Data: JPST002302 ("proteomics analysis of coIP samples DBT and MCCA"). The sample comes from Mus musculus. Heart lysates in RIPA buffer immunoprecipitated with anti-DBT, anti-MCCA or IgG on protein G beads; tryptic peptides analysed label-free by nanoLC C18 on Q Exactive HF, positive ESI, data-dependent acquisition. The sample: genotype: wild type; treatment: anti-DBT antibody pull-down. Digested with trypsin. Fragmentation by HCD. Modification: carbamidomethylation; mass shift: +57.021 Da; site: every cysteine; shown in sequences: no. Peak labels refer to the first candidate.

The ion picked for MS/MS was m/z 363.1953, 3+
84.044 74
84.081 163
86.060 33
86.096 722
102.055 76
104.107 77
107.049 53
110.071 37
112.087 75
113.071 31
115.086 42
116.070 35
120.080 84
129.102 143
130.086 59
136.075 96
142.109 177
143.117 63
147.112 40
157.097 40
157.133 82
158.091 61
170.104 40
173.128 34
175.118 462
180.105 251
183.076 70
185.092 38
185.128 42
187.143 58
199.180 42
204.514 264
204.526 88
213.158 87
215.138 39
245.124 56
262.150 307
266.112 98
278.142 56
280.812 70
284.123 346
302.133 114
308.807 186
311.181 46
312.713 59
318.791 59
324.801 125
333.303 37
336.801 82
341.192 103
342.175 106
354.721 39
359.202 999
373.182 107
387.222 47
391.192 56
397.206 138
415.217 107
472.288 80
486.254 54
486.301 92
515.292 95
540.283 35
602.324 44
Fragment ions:
- y1, 175.118
- y2, 262.150
- y3, 359.202
- y3++, 180.105
- y5, 515.292
- y6, 602.324
- b3, 302.133
- b4, 415.217
- b5, 486.254
- y1-NH3, 158.091
- y2-NH3, 245.124
- y3-H2O, 341.192
- y3-NH3, 342.175
- b2-H2O, 183.076
- b3-H2O, 284.123
- b4-H2O, 397.206
- a1, 86.060
- a4, 387.222
- int(GV-CO), 129.102
- int(GV), 157.097
- int(LA-CO), 157.133
- int(PS), 185.092
- int(LA), 185.128
- int(TL-CO), 187.143
- int(TL), 215.138
- imm L/I, 86.096
- imm R-NH3, 112.087
Top hit: [Acetyl]-ASTLASGVPSR 0.90
Elemental formula: C45H78N14O17
Precursor error: -2.6 ppm
Bond coverage: 7 of 10
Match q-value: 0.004
Order taken from the database: A1-T3, G7-V8